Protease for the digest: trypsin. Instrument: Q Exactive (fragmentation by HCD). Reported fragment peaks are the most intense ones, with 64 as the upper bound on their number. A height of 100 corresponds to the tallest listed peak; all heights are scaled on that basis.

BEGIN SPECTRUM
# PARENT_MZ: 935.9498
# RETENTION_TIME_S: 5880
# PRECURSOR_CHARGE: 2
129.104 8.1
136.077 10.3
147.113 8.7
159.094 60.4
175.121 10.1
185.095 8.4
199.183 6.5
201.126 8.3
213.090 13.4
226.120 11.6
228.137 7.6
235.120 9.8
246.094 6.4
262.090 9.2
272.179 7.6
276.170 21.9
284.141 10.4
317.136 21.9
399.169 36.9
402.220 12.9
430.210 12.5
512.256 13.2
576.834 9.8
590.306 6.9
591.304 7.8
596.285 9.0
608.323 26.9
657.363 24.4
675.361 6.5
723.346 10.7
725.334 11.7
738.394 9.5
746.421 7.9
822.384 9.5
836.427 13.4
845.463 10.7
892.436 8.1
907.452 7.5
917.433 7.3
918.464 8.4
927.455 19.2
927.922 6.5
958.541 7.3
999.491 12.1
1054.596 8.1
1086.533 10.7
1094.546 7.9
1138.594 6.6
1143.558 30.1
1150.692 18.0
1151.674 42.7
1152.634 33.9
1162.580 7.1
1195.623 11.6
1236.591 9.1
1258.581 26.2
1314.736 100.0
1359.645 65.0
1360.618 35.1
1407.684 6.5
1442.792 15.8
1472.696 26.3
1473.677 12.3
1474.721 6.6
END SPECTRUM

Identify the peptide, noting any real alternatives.
DPWLTDGSYLDGTGFAR - 99%

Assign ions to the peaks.
175.121,y1
608.323,y6
723.346,y7
836.427,y8
999.491,y9
1086.533,y10
1143.558,y11
1258.581,y12
1359.645,y13
1472.696,y14
213.090,b2
399.169,b3
512.256,b4
590.306,y6-18
591.304,y6-17
185.095,a2
136.077,imm. Y
159.094,imm. W

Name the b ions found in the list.
b2, b3 and b4.

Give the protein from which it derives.
Laminin subunit alpha-5 (LAMA5, O15230), residues 2937 to 2953.

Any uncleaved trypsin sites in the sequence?
No missed cleavages.